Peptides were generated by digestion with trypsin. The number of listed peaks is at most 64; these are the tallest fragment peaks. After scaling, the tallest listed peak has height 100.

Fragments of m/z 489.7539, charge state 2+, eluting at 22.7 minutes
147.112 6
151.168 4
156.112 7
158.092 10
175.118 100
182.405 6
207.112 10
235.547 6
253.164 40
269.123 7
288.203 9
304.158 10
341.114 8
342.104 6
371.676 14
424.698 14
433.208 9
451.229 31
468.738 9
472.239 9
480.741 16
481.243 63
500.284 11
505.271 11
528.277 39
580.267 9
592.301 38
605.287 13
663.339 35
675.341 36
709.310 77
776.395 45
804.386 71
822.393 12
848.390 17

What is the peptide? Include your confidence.
LREEFER, 0.99

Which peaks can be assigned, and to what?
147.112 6 ?
151.168 4 ?
156.112 7 ?
158.092 10 y1-NH3
175.118 100 y1
182.405 6 ?
207.112 10 ?
235.547 6 ?
253.164 40 b2-NH3
269.123 7 ?
288.203 9 ?
304.158 10 y2
341.114 8 ?
342.104 6 ?
371.676 14 ?
424.698 14 y6-NH3²⁺
433.208 9 y6²⁺
451.229 31 y3
468.738 9 ?
472.239 9 ?
480.741 16 parent-H2O²⁺
481.243 63 parent-NH3²⁺
500.284 11 ?
505.271 11 ?
528.277 39 b4
580.267 9 y4
592.301 38 ?
605.287 13 ?
663.339 35 ?
675.341 36 b5
709.310 77 y5
776.395 45 ?
804.386 71 b6
822.393 12 ?
848.390 17 y6-NH3

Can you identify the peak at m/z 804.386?
m/z 804.386 corresponds to b6, i.e. the first 6 residues (LREEFE), charge 1+.